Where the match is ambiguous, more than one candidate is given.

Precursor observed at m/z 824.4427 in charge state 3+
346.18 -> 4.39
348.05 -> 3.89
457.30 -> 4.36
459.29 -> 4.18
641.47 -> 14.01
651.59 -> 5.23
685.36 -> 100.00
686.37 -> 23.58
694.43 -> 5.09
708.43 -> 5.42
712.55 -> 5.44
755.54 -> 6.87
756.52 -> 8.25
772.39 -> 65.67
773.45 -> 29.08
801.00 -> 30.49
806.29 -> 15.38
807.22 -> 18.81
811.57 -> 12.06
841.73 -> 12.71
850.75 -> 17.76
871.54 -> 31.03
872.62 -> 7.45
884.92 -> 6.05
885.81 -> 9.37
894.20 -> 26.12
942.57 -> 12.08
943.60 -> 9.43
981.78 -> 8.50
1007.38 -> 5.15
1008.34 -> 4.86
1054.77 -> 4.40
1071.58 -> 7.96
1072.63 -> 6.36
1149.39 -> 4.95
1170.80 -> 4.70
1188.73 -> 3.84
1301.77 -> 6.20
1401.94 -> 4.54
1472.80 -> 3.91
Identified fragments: y3 = 346.18 | y4 = 459.29 | y6 = 685.36 | y7 = 772.39 | y8 = 871.54 | y9 = 942.57 | y10 = 1071.58 | b11 = 1188.73 | b12 = 1301.77 | b12++ = 651.59 | b15++ = 801.00 | b16++ = 850.75 | b17++ = 894.20 | b22++ = 1149.39 | b14-H2O++ = 756.52 | b16-H2O++ = 841.73 | b20-H2O++ = 1054.77 | y6 M+1 = 686.37 | y7 M+1 = 773.45 | y8 M+1 = 872.62 | y10 M+1 = 1072.63
Likeliest peptide: KVDLFENGTIAIVEAVSPELGNR
Posterior probability: 0.99
Next best: none found
Molecular formula: C109H179N29O36
Monoisotopic mass: 2470.3068 Da
Matched intensity: 74%

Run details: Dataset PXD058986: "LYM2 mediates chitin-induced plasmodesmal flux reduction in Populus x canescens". Sample organism: Populus tremula x Populus alba. Experimental condition: strain: INRA 717-1B4; material: leaf; extract: chitin bead affinity pull-down, SDS-PAGE gel slice in-gel tryptic digest. Proteins were digested with trypsin. Instrument | LTQ Orbitrap Velos. MS2 resolution: low (0.5 m/z tolerance).